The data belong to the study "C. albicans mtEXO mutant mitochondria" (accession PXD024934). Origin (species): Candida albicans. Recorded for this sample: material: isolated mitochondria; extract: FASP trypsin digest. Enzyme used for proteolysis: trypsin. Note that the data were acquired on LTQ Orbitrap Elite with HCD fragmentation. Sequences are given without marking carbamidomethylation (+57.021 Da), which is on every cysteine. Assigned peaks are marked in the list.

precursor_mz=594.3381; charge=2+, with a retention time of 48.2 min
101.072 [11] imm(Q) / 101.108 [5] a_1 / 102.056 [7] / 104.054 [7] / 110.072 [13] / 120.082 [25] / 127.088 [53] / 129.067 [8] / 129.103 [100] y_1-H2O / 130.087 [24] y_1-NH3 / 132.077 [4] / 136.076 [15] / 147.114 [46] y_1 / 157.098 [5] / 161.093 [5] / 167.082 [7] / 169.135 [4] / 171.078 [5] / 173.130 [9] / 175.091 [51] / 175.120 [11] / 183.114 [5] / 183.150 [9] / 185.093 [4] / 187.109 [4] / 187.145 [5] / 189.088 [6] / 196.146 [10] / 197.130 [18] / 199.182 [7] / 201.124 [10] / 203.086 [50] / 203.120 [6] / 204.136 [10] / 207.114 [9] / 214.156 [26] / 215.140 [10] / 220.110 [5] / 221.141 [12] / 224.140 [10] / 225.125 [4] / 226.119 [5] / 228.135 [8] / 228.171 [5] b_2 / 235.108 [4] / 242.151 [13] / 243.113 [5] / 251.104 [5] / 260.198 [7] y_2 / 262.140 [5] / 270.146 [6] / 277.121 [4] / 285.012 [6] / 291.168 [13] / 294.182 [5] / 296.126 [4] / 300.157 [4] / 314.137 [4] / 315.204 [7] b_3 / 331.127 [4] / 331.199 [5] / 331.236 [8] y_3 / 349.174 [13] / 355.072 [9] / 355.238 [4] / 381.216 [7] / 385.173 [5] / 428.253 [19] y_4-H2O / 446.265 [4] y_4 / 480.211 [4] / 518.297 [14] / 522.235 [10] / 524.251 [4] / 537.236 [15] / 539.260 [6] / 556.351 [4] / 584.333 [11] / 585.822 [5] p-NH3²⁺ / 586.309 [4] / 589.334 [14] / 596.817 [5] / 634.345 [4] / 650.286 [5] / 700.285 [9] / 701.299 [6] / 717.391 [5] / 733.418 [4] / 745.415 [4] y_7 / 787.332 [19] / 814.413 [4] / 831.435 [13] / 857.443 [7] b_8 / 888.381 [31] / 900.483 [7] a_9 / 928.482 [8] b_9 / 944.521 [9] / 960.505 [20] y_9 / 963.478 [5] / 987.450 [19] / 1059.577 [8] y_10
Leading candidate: KVSQDLADAIK (prob. 99%)
Modified residues: none | Elemental formula: C51H90N14O18 | Calculated monoisotopic mass: 1186.6558 Da | Precursor mass error: +5.0 ppm | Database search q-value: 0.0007 | Observed mass: 1186.662 Da | Termini: one end was not made by the enzyme | Stretches of unproven order: D5-A7